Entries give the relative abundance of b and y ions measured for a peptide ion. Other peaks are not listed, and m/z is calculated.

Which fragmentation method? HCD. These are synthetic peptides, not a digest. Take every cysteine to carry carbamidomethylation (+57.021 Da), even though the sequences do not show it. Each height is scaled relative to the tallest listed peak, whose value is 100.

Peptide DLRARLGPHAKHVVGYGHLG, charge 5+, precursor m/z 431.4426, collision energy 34
189.123=32 = y2+|229.118=4 = b2+|273.637=4 = y5++|306.682=11 = b5++|326.182=32 = y3+|
339.530=12 = b9+++|351.682=4 = y7++|363.209=4 = b10+++|383.204=43 = y4+|385.219=9 = b3+|
391.735=36 = b7++|405.907=8 = b11+++|440.262=70 = b8++|451.593=60 = b12+++|456.257=10 = b4+|
484.616=65 = b13+++|508.791=18 = b9++|536.646=18 = b15+++|544.310=26 = b10++|546.267=20 = y5+|
591.001=5 = b16+++|603.289=100 = y6+|608.357=95 = b11++|610.008=13 = b17+++|676.887=14 = b12++|
702.357=16 = y7+

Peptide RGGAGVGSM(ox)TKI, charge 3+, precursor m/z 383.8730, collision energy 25
132.102=4 = y1+|200.109=1 = b5++|249.643=1 = b6++|254.644=1 = y4++|260.197=3 = y2+|
271.151=1 = b3+|278.154=1 = b7++|298.160=4 = y5++|321.670=1 = b8++|326.670=4 = y6++|
342.188=6 = b4+|361.245=5 = y3+|376.205=1 = y7++|395.187=1 = b9++|399.210=100 = b5+|
404.715=1 = y8++|440.234=1 = y9++|445.711=1 = b10++|498.278=15 = b6+|508.280=7 = y4+|
509.759=2 = b11++|555.300=5 = b7+|595.312=5 = y5+|642.332=1 = b8+|652.333=29 = y6+|
751.402=1 = y7+|789.367=1 = b9+|808.423=1 = y8+|890.415=1 = b10+

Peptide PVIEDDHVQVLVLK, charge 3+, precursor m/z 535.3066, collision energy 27
147.113=9 = y1+|197.128=26 = b2+|260.197=9 = y2+|310.213=3 = b3+|359.265=3 = y3+|
399.776=1 = y7++|403.688=11 = b7++|439.255=1 = b4+|453.222=4 = b8++|468.305=3 = y8++|
472.349=2 = y4+|517.251=6 = b9++|525.819=15 = y9++|554.282=5 = b5+|566.785=14 = b10++|
571.418=3 = y5+|583.332=6 = y10++|623.327=10 = b11++|647.854=17 = y11++|669.309=3 = b6+|
672.862=3 = b12++|699.476=10 = y6+|704.396=100 = y12++|753.930=26 = y13++|798.545=5 = y7+|
806.368=3 = b7+|905.436=1 = b8+|935.604=1 = y8+|1033.495=1 = b9+|1132.563=1 = b10+|
1165.658=1 = y10+|1245.647=1 = b11+|1294.700=1 = y11+|1344.716=1 = b12+

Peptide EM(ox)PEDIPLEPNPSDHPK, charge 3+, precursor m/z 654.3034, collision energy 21
147.113=1 = y1+|244.166=2 = y2+|277.085=28 = b2+|340.672=3 = y6++|381.224=2 = y3+|
397.693=1 = y7++|446.220=86 = y8++|496.251=1 = y4+|503.181=1 = b4+|510.741=4 = y9++|
567.283=1 = y10++|583.283=1 = y5+|615.809=32 = y11++|618.208=2 = b5+|672.351=8 = y12++|
680.336=14 = y6+|729.865=8 = y13++|731.292=22 = b6+|794.379=10 = y7+|794.386=10 = y14++|
828.344=1 = b7+|842.912=100 = y15++|859.372=1 = b15++|891.432=29 = y8+|941.428=4 = b8+|
1020.474=2 = y9+|1070.471=12 = b9+|1133.559=1 = y10+|1230.611=4 = y11+|1343.695=1 = y12+

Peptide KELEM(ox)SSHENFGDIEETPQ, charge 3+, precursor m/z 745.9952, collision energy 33
147.076=34 = y1+|244.129=100 = y2+|345.177=5 = y3+|371.229=2 = b3+|500.271=2 = b4+|
544.240=3 = b9++|601.261=6 = b10++|647.307=1 = b5+|674.796=3 = b11++|703.306=3 = b12++|
751.823=3 = y13++|760.820=36 = b13++|817.362=8 = b14++|821.371=1 = b7+|881.883=7 = b15++|
946.404=4 = b16++|958.430=2 = b8+|996.928=1 = b17++|1087.472=1 = b9+

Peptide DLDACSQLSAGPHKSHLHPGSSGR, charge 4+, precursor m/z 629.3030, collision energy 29
175.119=1 = y1+|229.118=41 = b2+|232.140=1 = y2+|280.643=7 = y6++|344.145=42 = b3+|
349.172=5 = y7++|405.714=1 = y8++|406.204=1 = y4+|415.182=12 = b4+|463.226=3 = y5+|
466.245=1 = y13+++|474.244=2 = y9++|485.252=3 = y14+++|508.931=5 = y15+++|517.760=4 = y10++|
537.941=14 = y16+++|560.279=48 = y6+|575.213=3 = b5+|575.636=17 = y17+++|581.807=4 = y11++|
618.322=10 = y18+++|647.333=61 = y19+++|650.337=3 = y12++|697.338=14 = y7+|698.863=11 = y13++|
700.677=77 = y20+++|724.356=57 = y21+++|727.374=25 = y14++|732.680=1 = b21+++|762.698=100 = y22+++|
762.893=16 = y15++|784.362=1 = b15++|806.409=51 = y16++|810.422=4 = y8+|862.951=24 = y17++|
926.980=8 = y18++|970.496=14 = y19++|1034.513=3 = y10+|1050.511=3 = y20++